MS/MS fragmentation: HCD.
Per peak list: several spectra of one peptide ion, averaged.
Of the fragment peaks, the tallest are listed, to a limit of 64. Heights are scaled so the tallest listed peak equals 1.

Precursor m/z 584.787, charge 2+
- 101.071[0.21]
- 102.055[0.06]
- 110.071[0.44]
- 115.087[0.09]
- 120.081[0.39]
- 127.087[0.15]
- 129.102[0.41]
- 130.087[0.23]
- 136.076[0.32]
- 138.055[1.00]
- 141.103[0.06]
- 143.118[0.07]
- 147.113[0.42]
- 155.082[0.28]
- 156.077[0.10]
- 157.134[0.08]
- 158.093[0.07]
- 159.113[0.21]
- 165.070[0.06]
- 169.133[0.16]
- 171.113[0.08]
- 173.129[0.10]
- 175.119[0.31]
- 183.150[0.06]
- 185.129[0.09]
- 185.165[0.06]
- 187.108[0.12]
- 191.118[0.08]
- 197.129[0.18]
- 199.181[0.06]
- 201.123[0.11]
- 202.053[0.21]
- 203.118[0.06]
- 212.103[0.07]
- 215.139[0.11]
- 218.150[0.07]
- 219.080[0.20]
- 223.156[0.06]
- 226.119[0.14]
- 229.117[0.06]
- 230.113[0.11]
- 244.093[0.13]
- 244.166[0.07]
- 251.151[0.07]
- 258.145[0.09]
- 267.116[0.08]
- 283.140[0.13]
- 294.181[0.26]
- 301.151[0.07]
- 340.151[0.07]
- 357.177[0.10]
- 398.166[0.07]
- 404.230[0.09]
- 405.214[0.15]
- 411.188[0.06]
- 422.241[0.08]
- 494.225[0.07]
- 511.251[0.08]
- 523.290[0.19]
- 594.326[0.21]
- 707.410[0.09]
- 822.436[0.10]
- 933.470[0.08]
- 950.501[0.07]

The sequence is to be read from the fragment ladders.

Precursor at m/z 584.787 and 2+, hence neutral mass 1167.559 Da.

Here is the y series, read from the C-terminus and starting from water plus a proton (19.018):
y1 147.113: +128.095 = K
y2 294.181: +147.068 = F
y3 422.241: +128.060 = Q
y4 523.290: +101.049 = T
y5 594.326: +71.036 = A
y6 707.410: +113.084 = L/I
y7 822.436: +115.026 = D
y8 950.501: +128.065 = Q
Last y ion to MH+: 218.07 = tentatively A + M(+15.99), or M + S, order unknown

What the steps support is <218.07>QDLATQFK; they leave the rest open. I and L are not distinguished.

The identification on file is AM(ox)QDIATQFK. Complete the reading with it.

Gap 218.07 -> AM(ox) (218.073)
Peptide mass: 1167.559 Da (calculated).

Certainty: almost certain
Assigned peaks:
  101.071 imm(Q)
  120.081 imm(F)
  129.102 y1-18
  130.087 y1-17
  147.113 y1
  155.082 b2-64
  219.080 b2
  283.140 b3-64
  294.181 y2
  301.151 int. ATQ
  357.177 int. QDI
  398.166 b4-64
  404.230 y3-18
  405.214 y3-17
  422.241 y3
  511.251 b5-64
  523.290 y4
  594.326 y5
  707.410 y6
  822.436 y7
  933.470 y8-17
  950.501 y8